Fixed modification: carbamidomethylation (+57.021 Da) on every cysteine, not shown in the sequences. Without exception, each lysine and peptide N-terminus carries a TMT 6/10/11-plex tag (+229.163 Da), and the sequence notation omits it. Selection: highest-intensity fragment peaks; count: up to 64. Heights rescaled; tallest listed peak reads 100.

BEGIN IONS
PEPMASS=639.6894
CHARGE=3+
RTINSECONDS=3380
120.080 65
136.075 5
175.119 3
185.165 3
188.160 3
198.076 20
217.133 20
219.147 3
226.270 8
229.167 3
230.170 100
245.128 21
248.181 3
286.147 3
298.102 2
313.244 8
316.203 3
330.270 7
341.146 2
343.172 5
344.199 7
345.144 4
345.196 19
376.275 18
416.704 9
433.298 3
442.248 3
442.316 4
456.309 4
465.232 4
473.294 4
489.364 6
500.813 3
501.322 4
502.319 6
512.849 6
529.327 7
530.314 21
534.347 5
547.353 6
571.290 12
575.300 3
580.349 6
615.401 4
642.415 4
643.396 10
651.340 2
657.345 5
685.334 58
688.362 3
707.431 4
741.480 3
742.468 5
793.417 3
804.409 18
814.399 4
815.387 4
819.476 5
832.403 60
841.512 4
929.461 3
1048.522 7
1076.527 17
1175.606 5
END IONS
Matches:
1. DPENFPFVVLGN(-17.03)K	medium
Measured neutral mass: 1916.046 Da
Fragment ions:
ion	m/z
y1	376.275
y2	473.294
y3	530.314
y4	643.396
y5	742.468
b1	345.196
b2	442.248
b3	571.290
b4	685.334
b5	832.403
b6	929.461
b7	1076.527
b8	1175.606
b5-H2O	814.399
b5-NH3	815.387
a4	657.345
a5	804.409
a7	1048.522
int(FP-CO)	217.133
int(FP)	245.128
int(PEN)	341.146
int(PFV)	344.199
immonium F	120.080
cleaved tag	230.170

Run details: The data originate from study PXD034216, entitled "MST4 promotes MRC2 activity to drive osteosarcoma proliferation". The biological source of the sample is Homo sapiens. Experimental condition: strain: SaOS-2; material: osteosarcoma cells; tmt mix: MST4 overexpression and empty vector control, three replicates each. Proteins were digested with trypsin. Peptides were fragmented with HCD and the spectra were recorded on Orbitrap Fusion.